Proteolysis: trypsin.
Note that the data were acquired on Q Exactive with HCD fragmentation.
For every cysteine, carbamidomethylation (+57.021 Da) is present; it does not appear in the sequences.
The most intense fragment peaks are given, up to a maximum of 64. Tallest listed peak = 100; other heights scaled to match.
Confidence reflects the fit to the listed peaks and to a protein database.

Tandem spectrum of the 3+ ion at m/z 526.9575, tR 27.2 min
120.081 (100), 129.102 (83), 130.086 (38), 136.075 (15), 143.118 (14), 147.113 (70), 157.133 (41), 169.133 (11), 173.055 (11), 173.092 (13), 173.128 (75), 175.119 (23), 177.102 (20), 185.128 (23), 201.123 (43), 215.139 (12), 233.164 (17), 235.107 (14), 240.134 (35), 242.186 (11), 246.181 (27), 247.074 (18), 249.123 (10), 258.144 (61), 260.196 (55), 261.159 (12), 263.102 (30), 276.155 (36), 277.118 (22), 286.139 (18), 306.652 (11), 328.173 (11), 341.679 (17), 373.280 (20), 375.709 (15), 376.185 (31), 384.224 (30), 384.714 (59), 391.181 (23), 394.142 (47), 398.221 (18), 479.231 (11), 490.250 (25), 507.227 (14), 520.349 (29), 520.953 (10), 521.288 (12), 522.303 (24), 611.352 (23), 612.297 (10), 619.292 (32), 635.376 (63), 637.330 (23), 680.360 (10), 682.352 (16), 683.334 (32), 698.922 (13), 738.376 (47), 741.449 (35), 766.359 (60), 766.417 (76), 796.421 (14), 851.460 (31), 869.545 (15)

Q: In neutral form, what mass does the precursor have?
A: First m/z − 1.00728, then × 3: 1577.851 Da.

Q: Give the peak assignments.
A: 147.113 -> y1 +K, 260.196 -> y2 +L, 373.280 -> y3 +L, 520.349 -> y4 +F, 635.376 -> y5 +D, 766.417 -> y6 +M, 129.102 -> y1-H2O, 130.086 -> y1-NH3, 242.186 -> y2-H2O, 240.134 -> b2-NH3, 120.081 -> b2-H2O(2+), 612.297 -> b5-NH3, 306.652 -> b5-NH3(2+), 682.352 -> b6-H2O, 683.334 -> b6-NH3, 341.679 -> b6-H2O(2+), 796.421 -> b7-NH3, 398.221 -> b7-H2O(2+), 520.953 -> precursor-H2O(3+), 376.185 -> int. DFL, 394.142 -> int. MDF, 507.227 -> int. LMDF, 521.288 -> precursor-H2O(3+)+i

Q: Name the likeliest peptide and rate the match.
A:
#1 QKKEDALMDFLLK 0.99

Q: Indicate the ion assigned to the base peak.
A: m/z 120.081: b2-H2O(2+), the first 2 residues (QK), charge 2+ after loss of water.

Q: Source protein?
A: DUF1911 domain-containing protein (Cthe_1196, A3DEP9, Acetivibrio thermocellus), residues 130 to 142; number of other genes with the same peptide: 1.

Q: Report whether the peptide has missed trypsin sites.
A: Yes, 2; the enzyme did not cut after K2 and K3.